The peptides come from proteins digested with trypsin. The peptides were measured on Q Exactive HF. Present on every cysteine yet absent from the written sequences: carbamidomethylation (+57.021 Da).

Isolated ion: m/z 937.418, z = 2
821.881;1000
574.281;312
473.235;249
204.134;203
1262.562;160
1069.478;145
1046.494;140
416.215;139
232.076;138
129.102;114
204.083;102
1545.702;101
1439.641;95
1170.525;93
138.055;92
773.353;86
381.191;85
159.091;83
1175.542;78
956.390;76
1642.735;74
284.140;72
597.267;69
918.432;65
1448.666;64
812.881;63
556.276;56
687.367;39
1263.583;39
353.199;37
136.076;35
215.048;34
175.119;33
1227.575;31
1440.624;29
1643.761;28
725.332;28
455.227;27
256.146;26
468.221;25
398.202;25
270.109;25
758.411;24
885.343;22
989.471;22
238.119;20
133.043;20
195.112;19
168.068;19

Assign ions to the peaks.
[(204.134, "y(2)"), (416.215, "y(4)"), (473.235, "y(5)"), (574.281, "y(6)"), (687.367, "y(7)"), (758.411, "y(8)"), (918.432, "y(9)"), (989.471, "y(10)"), (1046.494, "y(11)"), (1175.542, "y(12)"), (1262.562, "y(13)"), (1448.666, "y(14)"), (1545.702, "y(15)"), (773.353, "y(15)++"), (1642.735, "y(16)"), (821.881, "y(16)++"), (232.076, "b(2)"), (885.343, "b(8)"), (956.390, "b(9)"), (129.102, "y(1)-H2O"), (398.202, "y(4)-H2O"), (455.227, "y(5)-H2O"), (556.276, "y(6)-H2O"), (812.881, "y(16)-H2O++"), (1440.624, "b(14)-H2O"), (204.083, "a(2)"), (195.112, "PP internal"), (256.146, "PW-CO internal"), (270.109, "GPD internal"), (284.140, "PW internal"), (381.191, "PPW internal"), (468.221, "PPWS internal"), (597.267, "PPWSE internal"), (133.043, "imm. C(cam)"), (159.091, "imm. W")]

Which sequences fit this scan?
1. ACPPWSEGACAITGPDGK - very high

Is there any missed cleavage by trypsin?
Missed sites: 0.

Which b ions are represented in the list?
b2, b8 and b9.

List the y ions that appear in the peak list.
y2, y4, y5, y6, y7, y8, y9, y10, y11, y12, y13, y14, y15 and y16.